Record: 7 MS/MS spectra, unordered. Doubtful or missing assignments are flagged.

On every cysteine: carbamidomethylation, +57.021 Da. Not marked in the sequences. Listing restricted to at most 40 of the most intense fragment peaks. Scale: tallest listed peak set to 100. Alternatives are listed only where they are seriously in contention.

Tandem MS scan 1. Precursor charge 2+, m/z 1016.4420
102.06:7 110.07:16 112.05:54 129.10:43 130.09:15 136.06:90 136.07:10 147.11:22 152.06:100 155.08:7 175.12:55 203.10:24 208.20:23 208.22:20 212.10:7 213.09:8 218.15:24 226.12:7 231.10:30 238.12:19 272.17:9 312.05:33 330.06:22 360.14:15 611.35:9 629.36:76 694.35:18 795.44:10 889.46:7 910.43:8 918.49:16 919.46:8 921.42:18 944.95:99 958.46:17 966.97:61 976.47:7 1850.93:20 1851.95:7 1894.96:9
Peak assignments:
y7: 629.36
y1-H2O: 129.10
b2: 231.10
y2: 218.15
a2: 203.10
y1: 147.11
imm. H: 110.07
b3: 360.14
y1-NH3: 130.09
y7-H2O: 611.35
b2-H2O: 213.09
imm. E: 102.06
internal PGG: 212.10
Hits:
1. TEETATS(ph)AHLTT(ph)PGGSLAK (prob. 25%)
2. TEET(ph)ATSAHLTT(ph)PGGSLAK (prob. 20%)
3. TEETATSAHLT(ph)T(ph)PGGSLAK (prob. 15%)
4. TEETAT(ph)SAHLTT(ph)PGGSLAK (prob. 10%)
Too few site-determining ions to place the modification firmly.

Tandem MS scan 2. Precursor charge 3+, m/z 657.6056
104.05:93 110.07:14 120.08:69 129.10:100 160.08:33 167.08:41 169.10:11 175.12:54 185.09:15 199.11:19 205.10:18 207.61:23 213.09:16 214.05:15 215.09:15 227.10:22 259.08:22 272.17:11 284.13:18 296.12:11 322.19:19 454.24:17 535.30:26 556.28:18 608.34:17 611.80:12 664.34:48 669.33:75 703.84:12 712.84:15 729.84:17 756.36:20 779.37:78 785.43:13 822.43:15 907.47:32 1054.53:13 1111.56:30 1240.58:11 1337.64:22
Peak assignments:
imm. M: 104.05
y6: 779.37
y11^2+: 669.33
imm. F: 120.08
y1: 175.12
y5: 664.34
internal SP-H2O: 167.08
y7: 907.47
y9: 1111.56
y4: 535.30
y11: 1337.64
internal PE: 227.10
y13^2+: 756.36
y2: 322.19
internal PE-CO: 199.11
internal PEG: 284.13
y9^2+: 556.28
y7^2+: 454.24
y12^2+: 712.84
internal SP: 185.09
b2-H3PO4: 215.09
y8: 1054.53
y10-H2O^2+: 611.80
y12-H2O^2+: 703.84
y10: 1240.58
Hits:
1. MT(ph)M(ox)SSPEGFKDENVFR (prob. 85%)
2. M(ox)T(ph)MSSPEGFKDENVFR (prob. 10%)
Too few site-determining ions to place the modification firmly.
Mods: phosphorylation on T2 and oxidation on M3

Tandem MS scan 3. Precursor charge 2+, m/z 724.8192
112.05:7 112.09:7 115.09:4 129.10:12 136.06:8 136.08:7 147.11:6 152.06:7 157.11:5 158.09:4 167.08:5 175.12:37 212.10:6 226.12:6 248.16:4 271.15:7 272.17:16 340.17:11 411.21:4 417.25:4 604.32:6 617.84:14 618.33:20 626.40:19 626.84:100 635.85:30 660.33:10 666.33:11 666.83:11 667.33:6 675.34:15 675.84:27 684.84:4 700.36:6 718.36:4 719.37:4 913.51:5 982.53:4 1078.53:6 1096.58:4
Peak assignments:
y1: 175.12
precursor-H3PO4^2+: 675.84
b3-H3PO4: 340.17
imm. R-NH3: 112.09
b2: 271.15
y9-H3PO4: 913.51
y1-H2O: 157.11
y3: 417.25
b4-H3PO4: 411.21
y1-NH3: 158.09
Hits:
1. RNS(ph)AGSIVS(ph)IER (prob. 65%)
2. RNS(ph)AGS(ph)IVSIER (prob. 25%)
Too few site-determining ions to place the modification firmly.

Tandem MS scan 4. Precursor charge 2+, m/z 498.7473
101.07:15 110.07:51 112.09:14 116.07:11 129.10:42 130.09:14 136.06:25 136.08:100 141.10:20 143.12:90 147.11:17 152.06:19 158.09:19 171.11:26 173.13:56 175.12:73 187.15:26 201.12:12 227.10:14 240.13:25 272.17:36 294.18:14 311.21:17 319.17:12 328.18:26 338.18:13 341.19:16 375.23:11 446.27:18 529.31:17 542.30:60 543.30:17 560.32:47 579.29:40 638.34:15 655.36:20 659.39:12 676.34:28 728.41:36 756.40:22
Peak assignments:
a2: 143.12
y1: 175.12
y5-H2O: 542.30
y5: 560.32
y7-H3PO4: 728.41
b2: 171.11
b3-H3PO4: 240.13
y1-NH3: 158.09
y4: 446.27
imm. R-NH3: 112.09
y3: 375.23
Hits:
1. AVS(ph)VNALSR (prob. 99%)
Mods: phosphorylation on S3; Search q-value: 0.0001

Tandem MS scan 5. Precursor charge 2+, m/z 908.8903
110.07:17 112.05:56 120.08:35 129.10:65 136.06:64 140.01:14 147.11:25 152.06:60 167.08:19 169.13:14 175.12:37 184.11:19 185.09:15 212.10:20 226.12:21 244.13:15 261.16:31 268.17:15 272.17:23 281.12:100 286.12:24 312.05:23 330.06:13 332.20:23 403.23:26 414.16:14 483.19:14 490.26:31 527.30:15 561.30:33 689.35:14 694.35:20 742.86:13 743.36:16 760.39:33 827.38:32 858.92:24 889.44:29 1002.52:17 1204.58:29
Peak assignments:
y1-H2O: 129.10
imm. F: 120.08
y6: 561.30
y8: 760.39
y2: 261.16
y5: 490.26
y12: 1204.58
y9: 889.44
y4: 403.23
y1: 147.11
y3: 332.20
y10: 1002.52
y8-NH3: 743.36
y2-NH3: 244.13
y7: 689.35
internal PNSD: 414.16
y15-H3PO4^2+: 742.86
Hits:
1. FSS(ph)PNSDLEAQASAANK (prob. 90%)
2. FS(ph)SPNSDLEAQASAANK (prob. 5%)
Too few site-determining ions to place the modification firmly.
Mods: phosphorylation on S3; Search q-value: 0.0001

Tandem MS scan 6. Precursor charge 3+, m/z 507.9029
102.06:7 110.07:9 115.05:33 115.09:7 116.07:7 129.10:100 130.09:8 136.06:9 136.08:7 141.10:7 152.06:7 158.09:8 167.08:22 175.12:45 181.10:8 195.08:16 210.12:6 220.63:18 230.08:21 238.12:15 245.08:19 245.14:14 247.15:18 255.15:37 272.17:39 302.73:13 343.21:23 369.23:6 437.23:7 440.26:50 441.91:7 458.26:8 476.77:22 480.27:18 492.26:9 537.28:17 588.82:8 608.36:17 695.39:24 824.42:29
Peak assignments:
y4: 440.26
y1: 175.12
y2: 272.17
y2-NH3: 255.15
b2: 115.05
y8-H3PO4: 824.42
y7-H3PO4: 695.39
y3: 343.21
y9-H3PO4^2+: 476.77
b3: 230.08
internal DE: 245.08
y4^2+: 220.63
y6-H3PO4: 608.36
y1-NH3: 158.09
imm. E: 102.06
Hits:
1. GGDELKESVS(ph)PAPR (prob. 90%)
2. GGDELKES(ph)VSPAPR (prob. 5%)
Too few site-determining ions to place the modification firmly.
Mods: phosphorylation on S10

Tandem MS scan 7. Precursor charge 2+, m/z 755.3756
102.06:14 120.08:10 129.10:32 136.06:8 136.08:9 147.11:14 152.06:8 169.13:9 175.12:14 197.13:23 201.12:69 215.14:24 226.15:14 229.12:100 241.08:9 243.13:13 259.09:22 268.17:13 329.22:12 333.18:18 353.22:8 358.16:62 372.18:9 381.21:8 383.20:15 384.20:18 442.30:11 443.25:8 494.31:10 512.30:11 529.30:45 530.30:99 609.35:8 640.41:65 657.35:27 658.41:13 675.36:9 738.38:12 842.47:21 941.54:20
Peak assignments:
b2: 229.12
a2: 201.12
y6-H3PO4: 640.41
b3: 358.16
y1-H2O: 129.10
b6: 657.35
internal TL: 215.14
internal TL-H2O: 197.13
internal EE: 259.09
y8-H3PO4: 842.47
y9-H3PO4: 941.54
imm. E: 102.06
y1: 147.11
internal EI: 243.13
y3-H3PO4: 329.22
y6: 738.38
y4-H3PO4: 442.30
internal EEI: 372.18
internal EE-H2O: 241.08
Hits:
1. VEEIVSDPTLS(ph)LK (prob. 95%)
Mods: phosphorylation on S11; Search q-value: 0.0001

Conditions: Source organism: Neurospora crassa. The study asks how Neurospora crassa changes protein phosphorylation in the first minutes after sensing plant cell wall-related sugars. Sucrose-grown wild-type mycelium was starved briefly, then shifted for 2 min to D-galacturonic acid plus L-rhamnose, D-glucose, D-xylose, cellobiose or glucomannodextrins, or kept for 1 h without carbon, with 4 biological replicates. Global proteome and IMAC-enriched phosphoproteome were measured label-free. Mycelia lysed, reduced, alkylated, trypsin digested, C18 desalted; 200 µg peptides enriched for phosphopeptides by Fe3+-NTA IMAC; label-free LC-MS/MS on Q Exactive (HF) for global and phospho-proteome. The proteins had been digested by trypsin.